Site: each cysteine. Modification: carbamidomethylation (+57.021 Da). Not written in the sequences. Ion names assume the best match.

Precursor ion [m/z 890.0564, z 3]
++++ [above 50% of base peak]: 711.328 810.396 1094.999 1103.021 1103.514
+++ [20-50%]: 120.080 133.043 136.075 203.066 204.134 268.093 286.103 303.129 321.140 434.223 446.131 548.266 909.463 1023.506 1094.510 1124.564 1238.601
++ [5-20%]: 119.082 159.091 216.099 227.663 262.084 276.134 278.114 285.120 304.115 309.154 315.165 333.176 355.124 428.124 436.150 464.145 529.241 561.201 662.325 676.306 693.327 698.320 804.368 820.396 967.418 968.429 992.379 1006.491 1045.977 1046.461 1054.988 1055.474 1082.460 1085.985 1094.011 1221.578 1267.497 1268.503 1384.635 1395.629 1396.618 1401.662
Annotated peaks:
| m/z | ion |
|---|---|
| 810.396 | y7 |
| 711.328 | y6 |
| 1103.514 | y19^2 iso1 |
| 1103.021 | y19^2 |
| 1094.510 | y19-17^2 |
| 446.131 | b4-18 |
| 286.103 | b3-18 |
| 548.266 | y5 |
| 136.075 | immonium Y |
| 1023.506 | y9 |
| 133.043 | immonium C(cam) |
| 909.463 | y8 |
| 1238.601 | y11 |
| 120.080 | immonium F |
| 434.223 | y4 |
| 1124.564 | y10 |
| 204.134 | y2 |
| 203.066 | b2 |
| 464.145 | b4 |
| 693.327 | y6-18 |
| 1094.011 | y19-18^2 |
| 1401.662 | y12 |
| 436.150 | a4 |
| 1221.578 | y11-17 |
| 676.306 | int PPNGYF |
| 309.154 | int PPN |
| 1045.977 | y18-17^2 |
| 333.176 | y3 |
| 304.115 | b3 |
| 216.099 | int NT |
| 992.379 | b9 |
| 1384.635 | y12-17 |
| 278.114 | int YN |
| 1268.503 | b11 iso1 |
| 276.134 | int FQ |
| 529.241 | int PPNGY |
| 262.084 | int TC |
| 315.165 | y3-18 |
| 561.201 | b5 |
| 1006.491 | y9-17 |
| 1267.497 | b11 |
Peptide: DSTCPPNGYFQYNTNVVYNTEGK [0.99]
PTMs: only the fixed ones; Theoretical neutral mass: 2667.1547 Da; Bond coverage: 16 of 22; Protein match: Pantetheine hydrolase VNN2 (VNN2, O95498); Location: 150-172; Measured neutral mass: 2667.147 Da; Residues whose order the peaks leave open: D1-S2, P6-Y9, F10-Q11, G22-K23

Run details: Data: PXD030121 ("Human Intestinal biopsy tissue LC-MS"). Sample: Homo sapiens. Biopsy ground in liquid nitrogen, TCA/acetone precipitation, urea solubilisation, reduction/alkylation, trypsin digestion; EASY-nLC 1200 nanoflow LC, Orbitrap Exploris 480, label-free. Proteolysis was carried out with trypsin. Acquisition details: instrument Orbitrap Exploris 480, fragmentation HCD.